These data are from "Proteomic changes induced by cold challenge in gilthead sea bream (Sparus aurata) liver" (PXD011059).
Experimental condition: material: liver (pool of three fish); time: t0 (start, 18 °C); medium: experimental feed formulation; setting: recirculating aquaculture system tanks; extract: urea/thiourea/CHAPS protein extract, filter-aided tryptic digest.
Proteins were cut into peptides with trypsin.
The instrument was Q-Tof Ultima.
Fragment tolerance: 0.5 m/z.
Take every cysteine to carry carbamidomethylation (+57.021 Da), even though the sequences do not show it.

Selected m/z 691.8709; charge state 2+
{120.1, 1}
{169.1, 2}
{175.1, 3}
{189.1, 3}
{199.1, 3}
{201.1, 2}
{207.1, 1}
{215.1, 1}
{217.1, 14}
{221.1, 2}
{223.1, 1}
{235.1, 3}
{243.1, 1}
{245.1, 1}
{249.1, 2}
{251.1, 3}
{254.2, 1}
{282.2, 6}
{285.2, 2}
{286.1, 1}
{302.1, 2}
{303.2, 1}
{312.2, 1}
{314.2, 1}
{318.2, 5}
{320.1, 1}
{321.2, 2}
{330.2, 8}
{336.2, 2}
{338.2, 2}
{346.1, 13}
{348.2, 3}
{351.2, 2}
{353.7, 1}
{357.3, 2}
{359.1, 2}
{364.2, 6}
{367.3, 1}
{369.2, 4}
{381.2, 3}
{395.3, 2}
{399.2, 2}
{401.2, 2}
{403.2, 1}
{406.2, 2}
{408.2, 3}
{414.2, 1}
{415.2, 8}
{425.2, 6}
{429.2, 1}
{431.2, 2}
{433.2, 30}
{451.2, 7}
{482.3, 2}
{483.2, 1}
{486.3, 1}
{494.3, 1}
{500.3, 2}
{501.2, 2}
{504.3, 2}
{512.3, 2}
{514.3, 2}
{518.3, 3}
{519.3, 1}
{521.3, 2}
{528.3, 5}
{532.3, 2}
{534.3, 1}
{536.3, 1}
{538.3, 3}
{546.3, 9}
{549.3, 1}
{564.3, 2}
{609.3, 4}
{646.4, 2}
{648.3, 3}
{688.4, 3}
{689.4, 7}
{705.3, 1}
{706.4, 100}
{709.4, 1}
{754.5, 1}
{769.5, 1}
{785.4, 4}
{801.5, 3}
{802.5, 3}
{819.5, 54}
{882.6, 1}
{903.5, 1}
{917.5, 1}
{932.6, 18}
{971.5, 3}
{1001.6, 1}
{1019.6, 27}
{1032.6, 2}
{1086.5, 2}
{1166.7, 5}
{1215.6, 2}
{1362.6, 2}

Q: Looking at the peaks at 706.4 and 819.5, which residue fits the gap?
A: The distance between the peaks is 113.1, which fits the residue mass of leucine or isoleucine (L/I), 113.1.

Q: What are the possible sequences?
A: DTFSILPAISYR 99%

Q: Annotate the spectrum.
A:
  706.4 y6
  819.5 y7
  433.2 b4-H2O
  1019.6 y9
  932.6 y8
  217.1 b2
  346.1 b3-H2O
  546.3 b5-H2O
  451.2 b4
  689.4 y6-NH3
  425.2 y3
  364.2 b3
  1166.7 y10
  609.3 y5
  801.5 y7-H2O
  408.2 y3-NH3
  175.1 y1
  538.3 y4
  189.1 a2
  688.4 y6-H2O
  199.1 b2-H2O
  338.2 y2
  521.3 y4-NH3
  336.2 a3

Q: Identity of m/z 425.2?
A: For m/z 425.2, the assignment is y3: the last 3 residues (SYR), charge 1+.